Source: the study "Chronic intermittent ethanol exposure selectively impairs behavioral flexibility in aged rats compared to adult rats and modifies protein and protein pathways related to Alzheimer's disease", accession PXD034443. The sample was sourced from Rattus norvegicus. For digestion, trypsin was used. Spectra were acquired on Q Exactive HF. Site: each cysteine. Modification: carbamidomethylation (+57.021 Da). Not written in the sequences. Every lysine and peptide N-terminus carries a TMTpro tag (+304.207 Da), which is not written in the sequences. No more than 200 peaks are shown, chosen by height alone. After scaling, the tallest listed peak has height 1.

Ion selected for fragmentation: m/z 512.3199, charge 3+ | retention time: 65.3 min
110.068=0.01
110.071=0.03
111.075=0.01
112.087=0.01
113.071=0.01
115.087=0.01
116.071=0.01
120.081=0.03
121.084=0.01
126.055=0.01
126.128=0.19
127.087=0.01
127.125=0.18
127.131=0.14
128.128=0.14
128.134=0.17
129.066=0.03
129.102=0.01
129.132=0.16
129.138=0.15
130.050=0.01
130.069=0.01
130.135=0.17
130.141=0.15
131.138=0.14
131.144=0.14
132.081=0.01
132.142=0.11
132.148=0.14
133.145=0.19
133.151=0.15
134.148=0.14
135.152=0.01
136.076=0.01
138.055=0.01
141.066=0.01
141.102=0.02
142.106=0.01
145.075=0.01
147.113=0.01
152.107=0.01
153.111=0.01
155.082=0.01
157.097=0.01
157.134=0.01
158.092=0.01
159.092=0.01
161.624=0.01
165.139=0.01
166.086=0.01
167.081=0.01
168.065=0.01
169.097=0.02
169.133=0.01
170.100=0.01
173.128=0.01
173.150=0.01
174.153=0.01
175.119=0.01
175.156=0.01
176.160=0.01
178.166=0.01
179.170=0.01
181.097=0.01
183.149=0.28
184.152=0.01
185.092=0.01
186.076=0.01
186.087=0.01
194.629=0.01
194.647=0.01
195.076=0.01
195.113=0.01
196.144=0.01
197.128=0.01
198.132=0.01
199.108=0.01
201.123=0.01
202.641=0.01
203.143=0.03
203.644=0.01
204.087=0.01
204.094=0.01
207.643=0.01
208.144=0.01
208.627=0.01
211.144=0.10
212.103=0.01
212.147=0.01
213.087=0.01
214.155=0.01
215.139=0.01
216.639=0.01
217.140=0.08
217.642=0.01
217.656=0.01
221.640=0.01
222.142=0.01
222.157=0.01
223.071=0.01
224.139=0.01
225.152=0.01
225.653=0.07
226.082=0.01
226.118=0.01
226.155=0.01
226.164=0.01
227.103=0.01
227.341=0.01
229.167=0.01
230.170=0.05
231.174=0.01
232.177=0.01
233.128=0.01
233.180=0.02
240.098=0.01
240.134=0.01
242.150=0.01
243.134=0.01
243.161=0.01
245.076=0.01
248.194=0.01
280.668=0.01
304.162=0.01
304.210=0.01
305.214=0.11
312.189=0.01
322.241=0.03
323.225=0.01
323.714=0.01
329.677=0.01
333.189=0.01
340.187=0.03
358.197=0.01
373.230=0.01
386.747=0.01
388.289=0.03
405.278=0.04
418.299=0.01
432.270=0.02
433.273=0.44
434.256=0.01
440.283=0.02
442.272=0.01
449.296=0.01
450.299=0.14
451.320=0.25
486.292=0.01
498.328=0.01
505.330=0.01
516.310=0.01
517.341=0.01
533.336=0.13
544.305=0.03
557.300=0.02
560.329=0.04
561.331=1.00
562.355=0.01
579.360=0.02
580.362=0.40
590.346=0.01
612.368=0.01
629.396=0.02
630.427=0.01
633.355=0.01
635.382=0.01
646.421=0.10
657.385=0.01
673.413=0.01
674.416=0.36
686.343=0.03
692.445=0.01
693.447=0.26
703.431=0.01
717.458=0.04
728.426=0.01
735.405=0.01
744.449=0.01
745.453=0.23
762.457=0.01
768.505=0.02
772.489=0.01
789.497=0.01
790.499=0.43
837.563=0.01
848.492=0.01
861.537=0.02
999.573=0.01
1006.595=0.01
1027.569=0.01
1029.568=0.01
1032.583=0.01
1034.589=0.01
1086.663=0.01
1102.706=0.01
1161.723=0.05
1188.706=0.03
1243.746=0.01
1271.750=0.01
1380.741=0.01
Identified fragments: b2 = 561.33; b1 = 433.27; y4 = 790.50; y2 = 580.36; b3 = 674.42; int(PL-CO) = 183.15; y3 = 693.45; y1 = 451.32; b4 = 745.45; reporter = 133.15; reporter = 126.13; reporter = 127.13; reporter = 130.14; reporter = 128.13; reporter = 129.13; reporter = 130.14; reporter = 133.15; reporter = 129.14; reporter = 131.14; reporter = 132.15; reporter = 131.14; reporter = 134.15; reporter = 127.13; reporter = 128.13; a2 = 533.34; reporter = 132.14; cleaved tag = 305.21; a3 = 646.42; int(PL) = 211.14; a1 = 405.28; a4 = 717.46; b2-NH3 = 544.31; int(PLE) = 340.19; y5 = 861.54; int(AP-CO) = 141.10; int(AP) = 169.10; int(PL-CO) 13C = 184.15; y4-H2O = 772.49; y2-H2O = 562.36; int(LE) = 243.13; int(LE-CO) = 215.14; b4-NH3 = 728.43; b3-NH3 = 657.39; y4-H2O++ = 386.75; int(PL) 13C = 212.15; int(QL-CO) = 214.16; int(QL) = 242.15; y1++ = 226.16; int(AP-CO) 13C = 142.11; int(AP) 13C = 170.10; reporter = 135.15
Matches:
#1 QQLAPLEK	0.99
Modified residues: only the fixed ones
Formula: C57[13C]14H121N13[15N]4O19
Calculated monoisotopic mass: 1533.9376 Da
Explained intensity: 84%
Bond coverage: 7 of 7
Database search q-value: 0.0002
Taxon: Rattus norvegicus
Neutral mass: 1533.938 Da